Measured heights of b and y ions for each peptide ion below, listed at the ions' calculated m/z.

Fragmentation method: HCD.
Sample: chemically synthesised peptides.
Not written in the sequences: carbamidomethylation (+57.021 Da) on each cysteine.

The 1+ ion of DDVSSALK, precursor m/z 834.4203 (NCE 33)
[
147.113(53) "y1"
231.061(40) "b2"
260.197(79) "y2"
330.130(100) "b3"
331.234(69) "y3"
417.162(53) "b4"
418.266(83) "y4"
504.194(15) "b5"
505.298(85) "y5"
575.231(45) "b6"
604.366(75) "y6"
688.315(13) "b7"
719.393(19) "y7"
]

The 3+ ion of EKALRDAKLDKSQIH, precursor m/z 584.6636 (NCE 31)
[
156.077(100) "y1"
258.145(3) "b2"
269.161(8) "y2"
306.677(3) "y5^2"
329.182(5) "b3"
364.190(3) "y6^2"
420.732(13) "y7^2"
456.767(12) "b8^2"
484.251(15) "y4"
484.780(3) "y8^2"
513.309(16) "b9^2"
520.298(47) "y9^2"
570.822(18) "b10^2"
612.346(16) "y5"
634.870(11) "b11^2"
655.862(2) "y11^2"
678.386(3) "b12^2"
712.404(6) "y12^2"
713.394(29) "b6"
727.373(21) "y6"
742.415(14) "b13^2"
747.923(39) "y13^2"
784.431(4) "b7"
798.957(58) "b14^2"
840.457(17) "y7"
912.526(7) "b8"
1140.637(3) "b10"
]

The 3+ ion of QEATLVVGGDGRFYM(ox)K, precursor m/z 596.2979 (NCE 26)
[
147.113(7) "y1"
258.108(14) "b2"
294.148(2) "y2"
329.146(6) "b3"
409.205(12) "y6^2"
495.229(5) "y8^2"
523.740(58) "y9^2"
573.274(90) "y10^2"
622.808(100) "y11^2"
642.346(3) "b6"
679.350(46) "y12^2"
729.874(24) "y13^2"
765.393(48) "y14^2"
817.403(2) "y6"
820.891(7) "b15^2"
829.914(8) "y15^2"
989.451(3) "y8"
1046.472(20) "y9"
1145.541(6) "y10"
]

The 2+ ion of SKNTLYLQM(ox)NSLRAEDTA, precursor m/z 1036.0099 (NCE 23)
[
544.309(20) "b5"
883.449(40) "b15^2"
940.962(100) "b16^2"
991.486(60) "b17^2"
1527.711(20) "y13"
]